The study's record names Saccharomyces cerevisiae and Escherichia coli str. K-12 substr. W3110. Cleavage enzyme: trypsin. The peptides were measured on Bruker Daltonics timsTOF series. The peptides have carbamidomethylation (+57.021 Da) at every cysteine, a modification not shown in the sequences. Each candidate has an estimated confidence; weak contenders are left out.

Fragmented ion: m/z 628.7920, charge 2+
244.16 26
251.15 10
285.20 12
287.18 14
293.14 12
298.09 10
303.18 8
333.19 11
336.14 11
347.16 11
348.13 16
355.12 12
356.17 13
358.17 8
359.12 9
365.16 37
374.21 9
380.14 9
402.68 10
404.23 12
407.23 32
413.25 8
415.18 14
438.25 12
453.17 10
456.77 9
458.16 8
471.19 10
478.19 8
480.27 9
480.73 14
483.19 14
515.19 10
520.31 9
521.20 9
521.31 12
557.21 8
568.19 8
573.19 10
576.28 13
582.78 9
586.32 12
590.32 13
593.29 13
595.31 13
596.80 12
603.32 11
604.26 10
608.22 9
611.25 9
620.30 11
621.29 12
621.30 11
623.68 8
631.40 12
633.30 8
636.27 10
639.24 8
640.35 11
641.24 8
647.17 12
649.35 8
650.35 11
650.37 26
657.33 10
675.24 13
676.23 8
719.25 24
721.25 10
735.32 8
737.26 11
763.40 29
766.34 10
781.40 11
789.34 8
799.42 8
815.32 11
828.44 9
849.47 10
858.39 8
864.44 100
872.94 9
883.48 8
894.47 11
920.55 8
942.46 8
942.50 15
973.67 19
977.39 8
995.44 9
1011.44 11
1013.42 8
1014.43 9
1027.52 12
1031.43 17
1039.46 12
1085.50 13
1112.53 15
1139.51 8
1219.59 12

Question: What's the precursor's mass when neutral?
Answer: From (m/z − 1.00728) × 2 we get 1255.569 Da.

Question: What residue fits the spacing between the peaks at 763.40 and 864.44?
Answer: The observed gap, 101.04, agrees with the residue mass of threonine (T), 101.05.

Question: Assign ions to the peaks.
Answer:
mz,ion
864.44,y7
407.23,y3
763.40,y6
244.16,y2
719.25,b7-H2O
1027.52,y8
737.26,b7
608.22,b6
520.31,y4
1014.43,b9 M+1
380.14,DYT internal
649.35,y5
1013.42,b9

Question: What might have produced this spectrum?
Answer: GGDYTNEIYPK
Est. probability: 99%

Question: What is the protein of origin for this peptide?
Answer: Aspartate-semialdehyde dehydrogenase (asd, P0A9R0, Escherichia coli), residues 74 to 84.

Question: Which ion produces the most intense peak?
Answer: m/z 864.44 represents y7, namely the last 7 residues (TNEIYPK), charge 1+.

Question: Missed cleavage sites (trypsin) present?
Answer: None.